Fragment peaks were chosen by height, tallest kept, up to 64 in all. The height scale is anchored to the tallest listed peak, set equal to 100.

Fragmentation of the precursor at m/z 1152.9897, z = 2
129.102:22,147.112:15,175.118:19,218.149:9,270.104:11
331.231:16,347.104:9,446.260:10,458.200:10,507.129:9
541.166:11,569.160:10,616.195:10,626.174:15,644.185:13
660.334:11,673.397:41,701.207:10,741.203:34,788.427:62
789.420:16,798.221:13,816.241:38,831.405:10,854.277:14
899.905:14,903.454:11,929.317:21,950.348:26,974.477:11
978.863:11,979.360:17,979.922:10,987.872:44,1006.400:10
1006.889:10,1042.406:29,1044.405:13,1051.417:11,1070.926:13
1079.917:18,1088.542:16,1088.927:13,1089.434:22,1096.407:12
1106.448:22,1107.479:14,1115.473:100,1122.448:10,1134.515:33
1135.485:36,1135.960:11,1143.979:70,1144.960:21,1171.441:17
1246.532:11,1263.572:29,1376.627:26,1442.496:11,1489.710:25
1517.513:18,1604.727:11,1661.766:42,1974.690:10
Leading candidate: [Carbamidomethyl]-EC[Carbamidomethyl]C[Carbamidomethyl]HGDLLEC[Carbamidomethyl]ADDRADLAK
Estimated probability: 0.70
Close rivals: E[Carbamidomethyl]C[Carbamidomethyl]C[Carbamidomethyl]HGDLLEC[Carbamidomethyl]ADDRADLAK [0.20]
The site of the modification is ambiguous.
Fragment assignments (first sequence): 129.102 y1-H2O, 147.112 y1, 218.149 y2, 331.231 y3, 347.104 b2, 446.260 y4, 458.200 internal ADDR, 507.129 b3, 616.195 a4, 626.174 b4-H2O, 644.185 b4, 673.397 y6, 701.207 b5, 788.427 y7, 798.221 b6-H2O, 816.241 b6, 831.405 y15++, 899.905 y16++, 903.454 y8, 929.317 b7, 974.477 y9, 978.863 b16-H2O++, 979.360 b16-NH3++, 979.922 y17++, 987.872 b16++, 1042.406 b8, 1044.405 b17++, 1051.417 y18-NH3++, 1070.926 b18-H2O++, 1079.917 b18++, 1134.515 y10, 1143.979 precursor-H2O++, 1171.441 b9, 1246.532 y11-NH3, 1263.572 y11, 1376.627 y12, 1489.710 y13, 1517.513 b12, 1604.727 y14, 1661.766 y15, 1974.690 b16

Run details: The sample was prepared from Megalocytivirus sp. Sample details: strain: FD201807; material: supernatant of virus-infected cells; genome: OQ475017. Proteins were proteolysed with trypsin. Spectra from Q Exactive HF, fragmentation method HCD.